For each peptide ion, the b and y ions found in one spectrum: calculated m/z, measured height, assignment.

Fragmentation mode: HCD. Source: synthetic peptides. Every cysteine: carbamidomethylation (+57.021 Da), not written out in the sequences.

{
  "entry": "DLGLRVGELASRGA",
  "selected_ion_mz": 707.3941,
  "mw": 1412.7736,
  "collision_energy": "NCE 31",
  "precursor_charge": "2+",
  "peak_list": [[229.118, 400, "b2"], [286.140, 2400, "b3"], [303.178, 400, "y3"], [399.224, 1300, "b4"], [508.286, 400, "y10++"], [564.828, 300, "y11++"], [593.339, 900, "y12++"], [649.881, 9999, "y13++"], [760.395, 100, "y8"], [1015.564, 300, "y10"]]
}

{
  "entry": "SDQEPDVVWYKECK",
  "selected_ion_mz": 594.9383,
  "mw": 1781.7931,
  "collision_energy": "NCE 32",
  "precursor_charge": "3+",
  "peak_list": [[147.113, 800, "y1"], [203.066, 4699, "b2"], [307.143, 3300, "y2"], [331.125, 2400, "b3"], [364.176, 400, "y5++"], [436.186, 1899, "y3"], [457.215, 1300, "y6++"], [460.167, 1300, "b4"], [506.750, 1100, "y7++"], [556.284, 1899, "y8++"], [564.281, 3300, "y4"], [613.797, 1100, "y9++"], [662.324, 9999, "y10++"], [672.247, 100, "b6"], [726.845, 500, "y11++"], [727.344, 5497, "y5"], [771.316, 400, "b7"], [790.874, 200, "y12++"], [913.424, 8500, "y6"], [1012.492, 3701, "y7"], [1111.560, 1100, "y8"], [1226.587, 900, "y9"], [1323.640, 1100, "y10"]]
}

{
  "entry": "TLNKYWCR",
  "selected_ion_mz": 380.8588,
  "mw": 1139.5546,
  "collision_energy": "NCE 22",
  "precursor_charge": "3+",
  "peak_list": [[175.119, 400, "y1"], [215.139, 800, "b2"], [335.150, 600, "y2"], [406.697, 1100, "y5++"], [463.719, 9999, "y6++"], [520.261, 3899, "y7++"], [521.229, 1999, "y3"], [684.292, 3501, "y4"], [812.387, 200, "y5"]]
}

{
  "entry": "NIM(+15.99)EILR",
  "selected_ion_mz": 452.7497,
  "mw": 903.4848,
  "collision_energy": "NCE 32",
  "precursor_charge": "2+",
  "peak_list": [[175.119, 4204, "y1"], [228.134, 1594, "b2"], [288.203, 2029, "y2"], [339.186, 290, "y5++"], [375.170, 580, "b3"], [395.728, 724, "y6++"], [401.287, 2610, "y3"], [504.212, 290, "b4"], [530.330, 7533, "y4"], [677.365, 9999, "y5"], [790.449, 290, "y6"]]
}

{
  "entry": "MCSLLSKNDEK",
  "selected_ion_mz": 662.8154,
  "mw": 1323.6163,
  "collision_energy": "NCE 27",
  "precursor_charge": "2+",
  "peak_list": [[147.113, 5385, "y1"], [276.155, 6728, "y2"], [292.078, 6152, "b2"], [379.110, 4423, "b3"], [492.194, 1346, "b4"], [505.225, 1538, "y4"], [517.280, 2693, "y9++"], [525.241, 5000, "b9++"], [597.295, 7690, "y10++"], [633.320, 2115, "y5"], [720.352, 9228, "y6"], [833.436, 5961, "y7"], [946.520, 2885, "y8"], [1033.552, 9999, "y9"], [1049.475, 6347, "b9"], [1178.518, 2307, "b10"], [1193.583, 1538, "y10"]]
}

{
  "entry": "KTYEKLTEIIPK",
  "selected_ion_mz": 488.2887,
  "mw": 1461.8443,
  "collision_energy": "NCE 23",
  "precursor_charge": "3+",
  "peak_list": [[147.113, 1000, "y1"], [230.150, 500, "b2"], [244.166, 5497, "y2"], [325.679, 200, "b5++"], [350.716, 700, "y6++"], [357.250, 500, "y3"], [382.221, 1700, "b6++"], [407.258, 1300, "y7++"], [432.745, 700, "b7++"], [470.334, 800, "y4"], [471.305, 500, "y8++"], [497.266, 800, "b8++"], [522.256, 800, "b4"], [535.826, 400, "y9++"], [553.808, 2300, "b9++"], [599.376, 1300, "y5"], [610.350, 2800, "b10++"], [617.358, 3100, "y10++"], [650.351, 1300, "b5"], [658.877, 1600, "b11++"], [667.882, 9999, "y11++"], [700.424, 2300, "y6"], [763.435, 300, "b6"], [813.508, 500, "y7"], [1106.609, 200, "b9"]]
}